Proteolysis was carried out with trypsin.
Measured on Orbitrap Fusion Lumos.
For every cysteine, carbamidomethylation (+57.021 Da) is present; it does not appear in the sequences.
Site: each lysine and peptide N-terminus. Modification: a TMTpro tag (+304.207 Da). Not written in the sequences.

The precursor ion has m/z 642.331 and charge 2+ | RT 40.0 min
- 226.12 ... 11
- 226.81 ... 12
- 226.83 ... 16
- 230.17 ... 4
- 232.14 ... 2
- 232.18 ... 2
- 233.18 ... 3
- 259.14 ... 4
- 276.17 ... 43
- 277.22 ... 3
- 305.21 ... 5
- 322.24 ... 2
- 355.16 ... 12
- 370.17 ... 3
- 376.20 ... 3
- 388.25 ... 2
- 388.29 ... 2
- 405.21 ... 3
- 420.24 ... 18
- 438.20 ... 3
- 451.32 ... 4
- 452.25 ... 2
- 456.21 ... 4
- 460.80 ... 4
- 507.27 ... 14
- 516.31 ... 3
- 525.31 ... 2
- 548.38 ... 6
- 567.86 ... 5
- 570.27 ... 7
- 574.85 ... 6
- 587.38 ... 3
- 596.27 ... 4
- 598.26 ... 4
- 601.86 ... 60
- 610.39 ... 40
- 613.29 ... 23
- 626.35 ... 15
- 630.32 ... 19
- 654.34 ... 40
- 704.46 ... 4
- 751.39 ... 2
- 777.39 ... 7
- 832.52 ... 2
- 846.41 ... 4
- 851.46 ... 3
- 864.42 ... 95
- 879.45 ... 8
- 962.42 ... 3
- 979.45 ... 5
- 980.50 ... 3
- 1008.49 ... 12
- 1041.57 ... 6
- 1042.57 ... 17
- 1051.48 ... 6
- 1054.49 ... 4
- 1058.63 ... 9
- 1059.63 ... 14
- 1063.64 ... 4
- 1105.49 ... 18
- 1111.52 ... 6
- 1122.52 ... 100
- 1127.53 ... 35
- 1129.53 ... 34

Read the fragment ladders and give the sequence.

Taking the precursor at m/z 642.331 with its charge of 2+, we get a neutral mass of 1282.647 Da.

Here is the y series, read from the C-terminus and starting from water plus a proton (19.018):
y2 276.17: +257.15 = perhaps R + T (order unknown)
y3 405.21: +129.04 = E
y5 630.32: +225.11 = perhaps P + Q (order unknown)
y6 777.39: +147.07 = F
y7 864.42: +87.03 = S
Delta mass, final y ion to intact peptide (MH+): 419.23 = D with the terminal +304.21

In the b series, reading runs from the N-terminus and begins at a proton (1.007):
b1 420.24: +419.23 = D with the terminal +304.21
b2 507.27: +87.03 = S
b3 654.34: +147.07 = F
b4 751.39: +97.05 = P
b5 879.45: +128.06 = Q
b6 1008.49: +129.04 = E
Remainder from the last b ion to MH+ minus water: 257.15 = perhaps R + T (order unknown)

Combined: DSFPQE[257.15]. These steps give only the mass of each gap.

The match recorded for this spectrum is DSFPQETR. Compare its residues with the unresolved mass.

257.15: TR, 257.149 by calculation
Its calculated mass is 1282.648 Da, and the precursor gives 1282.647.

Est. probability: 0.99
Marked peaks:
y(2)+	276.17
y(3)+	405.21
y(5)+	630.32
y(6)+	777.39
y(7)+	864.42
b(1)+	420.24
b(2)+	507.27
b(3)+	654.34
b(4)+	751.39
b(5)+	879.45
b(6)+	1008.49
y(2)-NH3+	259.14
y(5)-NH3+	613.29
y(7)-H2O+	846.41
a(3)+	626.35
a(5)+	851.46
a(6)+	980.50
internal-PQE	355.16
internal-PQET	456.21
intact tag	305.21